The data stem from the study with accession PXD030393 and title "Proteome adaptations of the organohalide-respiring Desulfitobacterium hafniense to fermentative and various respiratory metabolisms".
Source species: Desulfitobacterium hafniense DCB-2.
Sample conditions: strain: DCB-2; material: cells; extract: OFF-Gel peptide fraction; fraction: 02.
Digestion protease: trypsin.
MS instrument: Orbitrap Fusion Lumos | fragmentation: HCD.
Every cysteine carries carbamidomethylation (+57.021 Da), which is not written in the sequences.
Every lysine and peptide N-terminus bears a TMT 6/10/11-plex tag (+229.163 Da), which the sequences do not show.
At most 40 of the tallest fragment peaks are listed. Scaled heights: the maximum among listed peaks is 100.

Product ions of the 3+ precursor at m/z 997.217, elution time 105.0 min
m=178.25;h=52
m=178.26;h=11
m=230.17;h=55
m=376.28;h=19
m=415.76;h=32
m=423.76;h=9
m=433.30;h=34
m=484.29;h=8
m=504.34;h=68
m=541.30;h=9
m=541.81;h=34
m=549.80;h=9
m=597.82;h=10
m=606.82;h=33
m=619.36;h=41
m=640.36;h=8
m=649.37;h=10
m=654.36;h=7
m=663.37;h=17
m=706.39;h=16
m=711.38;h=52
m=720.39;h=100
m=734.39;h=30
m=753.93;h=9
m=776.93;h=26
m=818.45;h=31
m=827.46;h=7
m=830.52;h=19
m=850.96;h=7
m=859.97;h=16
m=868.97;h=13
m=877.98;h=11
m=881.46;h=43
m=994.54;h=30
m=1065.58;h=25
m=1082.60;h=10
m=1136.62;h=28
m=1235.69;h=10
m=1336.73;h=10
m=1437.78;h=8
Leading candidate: no confident match
Neutral mass: 2988.629 Da